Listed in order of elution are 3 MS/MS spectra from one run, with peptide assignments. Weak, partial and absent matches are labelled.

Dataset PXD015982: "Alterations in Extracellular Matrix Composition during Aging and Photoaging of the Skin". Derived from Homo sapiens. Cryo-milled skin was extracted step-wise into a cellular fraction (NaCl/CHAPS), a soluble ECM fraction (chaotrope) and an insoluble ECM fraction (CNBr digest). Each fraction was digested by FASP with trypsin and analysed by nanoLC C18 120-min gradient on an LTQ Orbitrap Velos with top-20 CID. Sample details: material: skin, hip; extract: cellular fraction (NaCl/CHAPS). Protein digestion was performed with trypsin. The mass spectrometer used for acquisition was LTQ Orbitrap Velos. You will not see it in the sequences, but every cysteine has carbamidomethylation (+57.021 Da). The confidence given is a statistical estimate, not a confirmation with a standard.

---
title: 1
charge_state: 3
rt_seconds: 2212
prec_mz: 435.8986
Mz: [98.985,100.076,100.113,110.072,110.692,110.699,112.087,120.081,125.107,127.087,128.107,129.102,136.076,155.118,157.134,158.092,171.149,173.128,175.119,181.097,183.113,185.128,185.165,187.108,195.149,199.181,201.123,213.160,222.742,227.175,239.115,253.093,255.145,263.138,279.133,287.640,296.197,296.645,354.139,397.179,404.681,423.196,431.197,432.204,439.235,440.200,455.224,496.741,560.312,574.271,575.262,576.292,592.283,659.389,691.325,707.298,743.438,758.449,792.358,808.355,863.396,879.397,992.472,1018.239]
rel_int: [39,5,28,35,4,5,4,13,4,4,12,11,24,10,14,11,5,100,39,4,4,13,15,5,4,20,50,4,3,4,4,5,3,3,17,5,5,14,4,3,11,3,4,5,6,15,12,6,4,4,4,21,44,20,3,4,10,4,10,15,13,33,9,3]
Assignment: LSIIATDH[Oxidation]TYR
Confidence: likely, 65%
Not ruled out: none
Labelled peaks: 110.07 = immonium H, 112.09 = immonium R-NH3, 136.08 = immonium Y, 157.13 = internal IA-CO, 158.09 = y1-NH3, 173.13 = a2, 175.12 = y1, 183.11 = b2-H2O, 185.13 = internal IA, 199.18 = internal II-CO, 201.12 = b2, 227.18 = internal II, 287.64 = y4-H2O(2+), 296.20 = b3-H2O, 296.65 = y4(2+), 404.68 = y6(2+), 431.20 = y7-H2O(2+), 440.20 = y7(2+), 496.74 = y8(2+), 574.27 = y4-H2O, 592.28 = y4, 808.36 = y6, 879.40 = y7, 992.47 = y8

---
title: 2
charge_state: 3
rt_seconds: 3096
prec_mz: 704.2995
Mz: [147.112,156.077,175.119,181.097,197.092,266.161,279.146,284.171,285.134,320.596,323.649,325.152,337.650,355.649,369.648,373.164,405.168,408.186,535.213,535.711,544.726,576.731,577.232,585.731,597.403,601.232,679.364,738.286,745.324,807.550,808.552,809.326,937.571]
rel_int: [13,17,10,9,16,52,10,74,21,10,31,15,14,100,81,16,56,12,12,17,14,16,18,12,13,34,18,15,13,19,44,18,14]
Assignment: [Formyl]-PSQMEHAMETMMFTFHK
Confidence: possible, 45%
Not ruled out: PS[Formyl]QMEHAMETMMFTFHK (unlikely, 30%)
These differ only in where the modification sits.
Labelled peaks (best match): 147.11 = y1, 266.16 = y2-H2O, 284.17 = y2, 285.13 = internal FH, 369.65 = b6(2+), 405.17 = b7(2+), 535.21 = b9(2+), 535.71 = b9(2+)+i, 576.73 = b10-H2O(2+), 577.23 = b10-H2O(2+)+i, 585.73 = b10(2+), 601.23 = b5, 679.36 = y5, 738.29 = b6, 809.33 = b7

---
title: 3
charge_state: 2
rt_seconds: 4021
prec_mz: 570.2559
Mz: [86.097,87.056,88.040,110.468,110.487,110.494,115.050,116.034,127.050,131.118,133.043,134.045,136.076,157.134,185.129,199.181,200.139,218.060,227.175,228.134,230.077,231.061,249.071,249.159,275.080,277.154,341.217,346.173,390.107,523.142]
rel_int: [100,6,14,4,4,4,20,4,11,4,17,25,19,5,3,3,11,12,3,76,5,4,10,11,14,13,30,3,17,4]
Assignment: [Carbamyl]-ALLYLCGGDD
Confidence: probable, 85%
Not ruled out: none
Explained intensity: 91%; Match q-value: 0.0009
Labelled peaks: 86.10 = immonium L/I, 87.06 = a1, 88.04 = immonium D, 115.05 = b1, 116.03 = y1-H2O, 133.04 = immonium C(cam), 134.05 = y1, 136.08 = immonium Y, 199.18 = internal LL-CO, 200.14 = a2, 218.06 = internal CG, 227.18 = internal LL, 228.13 = b2, 230.08 = internal GGD, 231.06 = y2-H2O, 249.07 = y2, 249.16 = internal LY-CO, 275.08 = internal CGG, 277.15 = internal LY, 341.22 = b3, 390.11 = internal CGGD, 523.14 = y5